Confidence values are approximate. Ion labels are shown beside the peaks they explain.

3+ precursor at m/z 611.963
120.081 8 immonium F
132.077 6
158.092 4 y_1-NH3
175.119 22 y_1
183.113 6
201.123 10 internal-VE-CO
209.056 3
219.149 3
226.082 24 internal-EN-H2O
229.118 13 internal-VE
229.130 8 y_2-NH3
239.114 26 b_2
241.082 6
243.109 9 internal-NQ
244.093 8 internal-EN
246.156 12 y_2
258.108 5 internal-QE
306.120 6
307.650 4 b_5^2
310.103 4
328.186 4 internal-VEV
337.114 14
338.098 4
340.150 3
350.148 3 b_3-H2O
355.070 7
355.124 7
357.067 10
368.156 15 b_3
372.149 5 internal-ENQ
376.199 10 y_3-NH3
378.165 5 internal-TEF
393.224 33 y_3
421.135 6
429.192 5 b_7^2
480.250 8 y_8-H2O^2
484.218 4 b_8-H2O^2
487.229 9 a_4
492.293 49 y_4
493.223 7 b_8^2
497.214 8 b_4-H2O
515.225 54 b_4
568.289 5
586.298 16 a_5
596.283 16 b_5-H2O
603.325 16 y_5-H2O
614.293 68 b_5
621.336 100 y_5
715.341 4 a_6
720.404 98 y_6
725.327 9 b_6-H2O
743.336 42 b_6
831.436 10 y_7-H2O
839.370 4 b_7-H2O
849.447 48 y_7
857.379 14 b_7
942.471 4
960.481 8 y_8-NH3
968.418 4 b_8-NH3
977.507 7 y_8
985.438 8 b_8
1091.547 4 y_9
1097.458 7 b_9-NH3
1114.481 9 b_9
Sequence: HTEFVENQEVEVFAR (confidence 99%)
Mods: none
Chemical formula: C81H120N22O27
Calculated mass: 1832.8693 Da
Cleavages seen: 13 of 14
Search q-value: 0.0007
Measured neutral mass: 1832.867 Da

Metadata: Digestion of the proteins employed trypsin. The data come from Orbitrap Fusion.